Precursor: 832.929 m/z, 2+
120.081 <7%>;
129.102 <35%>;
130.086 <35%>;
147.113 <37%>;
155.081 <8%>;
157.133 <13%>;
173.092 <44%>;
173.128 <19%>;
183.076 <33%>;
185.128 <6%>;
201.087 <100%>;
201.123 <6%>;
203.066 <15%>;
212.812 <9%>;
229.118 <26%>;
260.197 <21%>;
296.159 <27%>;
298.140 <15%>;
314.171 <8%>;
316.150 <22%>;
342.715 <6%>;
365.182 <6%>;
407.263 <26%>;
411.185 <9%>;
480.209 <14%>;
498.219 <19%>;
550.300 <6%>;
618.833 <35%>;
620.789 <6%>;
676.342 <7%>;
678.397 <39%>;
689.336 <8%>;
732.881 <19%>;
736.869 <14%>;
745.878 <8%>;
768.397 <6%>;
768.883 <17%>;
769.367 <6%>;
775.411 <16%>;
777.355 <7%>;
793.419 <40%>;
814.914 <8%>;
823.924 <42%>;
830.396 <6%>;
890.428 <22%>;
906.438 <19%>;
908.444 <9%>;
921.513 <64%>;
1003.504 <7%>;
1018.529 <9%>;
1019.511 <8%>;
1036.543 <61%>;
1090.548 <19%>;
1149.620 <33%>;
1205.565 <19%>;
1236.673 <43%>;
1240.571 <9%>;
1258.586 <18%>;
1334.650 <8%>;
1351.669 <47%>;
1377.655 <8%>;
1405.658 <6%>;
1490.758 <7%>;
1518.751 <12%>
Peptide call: EALDSLDKDRDFLK
Match probability: 99%
Modified residues: none
Molecular formula: C72H117N19O26
Monoisotopic mass: 1663.8417 Da
Matched intensity: 82%
Cleavages seen: 12 of 13
Observed mass: 1663.843 Da
Order not shown by the fragments: R10-D11
Peak identities: 147.113 y1, 260.197 y2, 407.263 y3, 678.397 y5, 793.419 y6, 921.513 y7, 1036.543 y8, 1149.620 y9, 1236.673 y10, 618.833 y10++, 1351.669 y11, 676.342 y11++, 732.881 y12++, 768.397 y13++, 201.087 b2, 314.171 b3, 1258.586 b11, 1405.658 b12, 1518.751 b13, 129.102 y1-H2O, 130.086 y1-NH3, 775.411 y6-H2O, 1018.529 y8-H2O, 1019.511 y8-NH3, 1334.650 y11-NH3, 183.076 b2-H2O, 296.159 b3-H2O, 411.185 b4-H2O, 498.219 b5-H2O, 1240.571 b11-H2O, 620.789 b11-H2O++, 173.092 a2, 1377.655 a12, 823.924 prec-H2O++, 157.133 int AL-CO, 173.128 int SL-CO, 185.128 int AL, 201.123 int SL, 203.066 int DS, 229.118 int LD, 298.140 int LDS-H2O, 316.150 int LDS, 120.081 imm F

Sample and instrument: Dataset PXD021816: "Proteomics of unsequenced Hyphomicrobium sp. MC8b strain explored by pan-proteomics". The sample analysed here came from Hyphomicrobium sp. MC8b. Sample details: strain: MC8b; material: cells; medium: mineral minimal medium; time: exponential phase; genome: PRJEB40967. Enzyme: trypsin. Instrument = Q Exactive HF.